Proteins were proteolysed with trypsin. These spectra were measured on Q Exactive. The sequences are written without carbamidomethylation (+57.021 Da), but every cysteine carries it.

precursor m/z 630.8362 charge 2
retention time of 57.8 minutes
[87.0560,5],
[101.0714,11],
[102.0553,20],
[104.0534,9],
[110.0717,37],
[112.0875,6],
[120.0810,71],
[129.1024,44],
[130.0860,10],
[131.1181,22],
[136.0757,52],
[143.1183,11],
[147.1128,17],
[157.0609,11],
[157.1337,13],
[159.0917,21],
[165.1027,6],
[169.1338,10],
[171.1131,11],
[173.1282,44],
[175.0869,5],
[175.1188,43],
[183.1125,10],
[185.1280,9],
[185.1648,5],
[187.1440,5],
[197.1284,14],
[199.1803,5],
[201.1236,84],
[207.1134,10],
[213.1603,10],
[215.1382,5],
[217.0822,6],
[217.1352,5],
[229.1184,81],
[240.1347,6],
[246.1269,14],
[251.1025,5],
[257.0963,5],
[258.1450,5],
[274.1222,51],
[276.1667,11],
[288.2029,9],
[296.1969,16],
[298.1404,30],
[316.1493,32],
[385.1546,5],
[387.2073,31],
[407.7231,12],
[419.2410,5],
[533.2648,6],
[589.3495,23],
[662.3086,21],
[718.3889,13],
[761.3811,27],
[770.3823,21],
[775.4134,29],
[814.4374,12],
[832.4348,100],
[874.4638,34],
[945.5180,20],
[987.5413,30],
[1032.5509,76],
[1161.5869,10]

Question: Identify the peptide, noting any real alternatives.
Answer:
1) VESLGGEGLMLR (prob. 99%)

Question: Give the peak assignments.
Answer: y8 (832.4348); a2 (201.1236); b2 (229.1184); y10 (1032.5509); y1 (175.1188); b3 (316.1493); b3-H2O (298.1404); y7 (775.4134); y5 (589.3495); imm(E) (102.0553); y9 (945.5180); y6 (718.3889); internal LG (171.1131); internal LG-CO (143.1183); y11 (1161.5869); imm(M) (104.0534); y2 (288.2029); internal ES (217.0822); imm(R-NH3) (112.0875); internal SLG-H2O (240.1347); y3 (419.2410); internal SLG (258.1450)

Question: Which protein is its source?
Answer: DNA ligase, ATP-dependent (MXAN_0615, Q1DEP0), residues 240 to 251.

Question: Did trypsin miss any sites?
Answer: None were missed.

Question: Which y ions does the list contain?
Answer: y1, y2, y3, y5, y6, y7, y8, y9, y10 and y11.

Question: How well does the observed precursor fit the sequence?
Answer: We calculate m/z 630.8345, so the error is +2.8 ppm.